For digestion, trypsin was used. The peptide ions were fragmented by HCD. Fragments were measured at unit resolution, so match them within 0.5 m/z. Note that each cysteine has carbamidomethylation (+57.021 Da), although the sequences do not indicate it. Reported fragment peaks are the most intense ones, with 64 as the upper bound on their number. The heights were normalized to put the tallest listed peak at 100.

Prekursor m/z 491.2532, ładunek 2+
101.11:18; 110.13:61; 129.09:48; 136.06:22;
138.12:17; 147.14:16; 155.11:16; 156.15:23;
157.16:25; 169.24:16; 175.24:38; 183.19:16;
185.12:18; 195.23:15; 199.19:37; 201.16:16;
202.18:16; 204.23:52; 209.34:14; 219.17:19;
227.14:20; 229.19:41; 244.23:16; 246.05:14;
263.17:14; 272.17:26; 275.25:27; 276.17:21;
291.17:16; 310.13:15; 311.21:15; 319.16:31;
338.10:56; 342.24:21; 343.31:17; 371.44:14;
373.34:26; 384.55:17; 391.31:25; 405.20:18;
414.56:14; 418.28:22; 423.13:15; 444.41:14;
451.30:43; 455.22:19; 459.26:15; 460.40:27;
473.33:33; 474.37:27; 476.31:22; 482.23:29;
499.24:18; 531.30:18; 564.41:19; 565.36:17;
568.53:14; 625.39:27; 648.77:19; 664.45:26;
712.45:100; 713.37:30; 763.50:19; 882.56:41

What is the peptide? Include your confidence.
VGLSGYETR
Probability correct: 99%

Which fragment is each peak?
[(175.24, "y1"), (405.20, "y3"), (625.39, "y5"), (712.45, "y6"), (882.56, "y8"), (157.16, "b2"), (129.09, "a2"), (482.23, "parent-H2O²⁺"), (136.06, "immonium Y"), (713.37, "y6 isotope")]

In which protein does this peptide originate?
Hemin import ATP-binding protein HmuV (hmuV, Q9RZU5), residues 126 to 134.

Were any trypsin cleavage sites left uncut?
No site was missed.

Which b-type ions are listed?
b2.

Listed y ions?
y1, y3, y5, y6 and y8.